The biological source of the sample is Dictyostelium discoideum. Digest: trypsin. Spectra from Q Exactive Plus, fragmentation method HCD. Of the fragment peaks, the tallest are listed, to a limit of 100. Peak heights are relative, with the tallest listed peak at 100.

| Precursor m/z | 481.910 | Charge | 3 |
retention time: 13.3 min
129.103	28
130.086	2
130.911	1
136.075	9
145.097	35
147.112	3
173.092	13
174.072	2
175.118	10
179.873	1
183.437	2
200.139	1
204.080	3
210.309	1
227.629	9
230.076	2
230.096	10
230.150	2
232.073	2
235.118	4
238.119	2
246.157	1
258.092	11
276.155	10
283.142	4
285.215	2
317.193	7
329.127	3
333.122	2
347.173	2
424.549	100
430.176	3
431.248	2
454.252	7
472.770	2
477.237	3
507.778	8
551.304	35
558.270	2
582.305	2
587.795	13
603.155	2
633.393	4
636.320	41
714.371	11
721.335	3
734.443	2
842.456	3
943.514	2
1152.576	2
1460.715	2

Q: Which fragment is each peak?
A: {"175.118": "y1 +R", "246.157": "y2 +A", "317.193": "y3 +A", "454.252": "y4 +H", "227.629": "y4^2", "551.304": "y5 +P", "276.155": "y5^2", "714.371": "y6 +Y", "842.456": "y7 +K", "943.514": "y8 +T", "507.778": "y9^2 +A", "587.795": "y10^2 +C(cam)", "636.320": "y11^2 +P", "424.549": "y11^3", "173.092": "b2 +TA", "430.176": "b4 +PC(cam)", "145.097": "a2", "204.080": "C(cam)A-CO internal", "230.096": "PC(cam)-CO internal", "230.150": "TK internal", "232.073": "C(cam)A internal", "235.118": "PH internal", "258.092": "PC(cam) internal", "329.127": "APC(cam) internal", "333.122": "C(cam)AT internal", "558.270": "PC(cam)ATK internal", "721.335": "PC(cam)ATKY internal", "136.075": "immonium Y"}

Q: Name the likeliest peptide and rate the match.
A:
1. TAPC(cam)ATKYPHAAR | almost certain, 99%